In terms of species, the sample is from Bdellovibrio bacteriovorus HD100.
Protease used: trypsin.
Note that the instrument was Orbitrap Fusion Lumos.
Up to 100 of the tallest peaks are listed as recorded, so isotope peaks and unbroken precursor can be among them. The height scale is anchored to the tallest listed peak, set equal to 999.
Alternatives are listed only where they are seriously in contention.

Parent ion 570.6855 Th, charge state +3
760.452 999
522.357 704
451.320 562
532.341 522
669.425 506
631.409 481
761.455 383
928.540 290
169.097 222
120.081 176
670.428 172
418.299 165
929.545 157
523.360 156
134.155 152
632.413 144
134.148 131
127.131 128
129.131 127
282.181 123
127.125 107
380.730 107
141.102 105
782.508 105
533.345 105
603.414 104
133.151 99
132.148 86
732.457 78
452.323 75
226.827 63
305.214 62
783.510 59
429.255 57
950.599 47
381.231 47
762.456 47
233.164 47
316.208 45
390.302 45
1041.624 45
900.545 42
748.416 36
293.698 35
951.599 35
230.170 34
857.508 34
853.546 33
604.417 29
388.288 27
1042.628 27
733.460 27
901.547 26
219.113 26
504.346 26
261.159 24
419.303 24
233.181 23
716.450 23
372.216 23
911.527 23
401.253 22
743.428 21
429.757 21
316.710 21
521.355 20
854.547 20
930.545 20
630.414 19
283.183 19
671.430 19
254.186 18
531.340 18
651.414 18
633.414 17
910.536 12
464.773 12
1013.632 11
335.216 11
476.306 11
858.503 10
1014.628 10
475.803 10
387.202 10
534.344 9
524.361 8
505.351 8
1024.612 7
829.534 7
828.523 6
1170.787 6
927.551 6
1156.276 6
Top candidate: [+304.2071]-LNVEPALFAK[+304.2071]
Conf.: 99%
Also possible: none found
Chemical formula: C68[13C]14H134N14[15N]4O20; Explained intensity: 91%; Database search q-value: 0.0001; Source protein: Molybdopterin oxidoreductase, iron-sulfur binding subunit (hmoA, Q6MML9)
Labelled peaks: imm F at 120.081, reporter ion at 127.125, reporter ion at 127.131, reporter ion at 129.131, reporter ion at 132.148, reporter ion at 133.151, reporter ion at 134.148, reporter ion at 134.155, internal-PA-28 at 141.102, internal-PA at 169.097, internal-FA at 219.113, internal-LF-28 at 233.164, internal-LF at 261.159, internal-PAL at 282.181, internal-PAL isotope at 283.183, whole tag at 305.214, y3^2 at 335.216, a1 at 390.302, b1 at 418.299, b1 isotope at 419.303, y1 at 451.320, y1 isotope at 452.323, y6^2 at 475.803, y6^2 isotope at 476.306, a2 at 504.346, a2 isotope at 505.351, y2 at 522.357, y2 isotope at 523.360, y2 2nd isotope at 524.361, b2 at 532.341, b2 isotope at 533.345, b2 2nd isotope at 534.344, a3 at 603.414, a3 isotope at 604.417, b3 at 631.409, b3 isotope at 632.413, b3 2nd isotope at 633.414, y3-18 at 651.414, y3 at 669.425, y3 isotope at 670.428, y3 2nd isotope at 671.430, a4 at 732.457, a4 isotope at 733.460, b4-17 at 743.428, b4 at 760.452, b4 isotope at 761.455, b4 2nd isotope at 762.456, y4 at 782.508, y4 isotope at 783.510, y5 at 853.546, y5 isotope at 854.547, b5 at 857.508, a6 at 900.545, a6 isotope at 901.547, b6-18 at 910.536, b6 at 928.540, b6 isotope at 929.545, b6 2nd isotope at 930.545, y6 at 950.599, y6 isotope at 951.599, a7 at 1013.632, a7 isotope at 1014.628, b7 at 1041.624, b7 isotope at 1042.628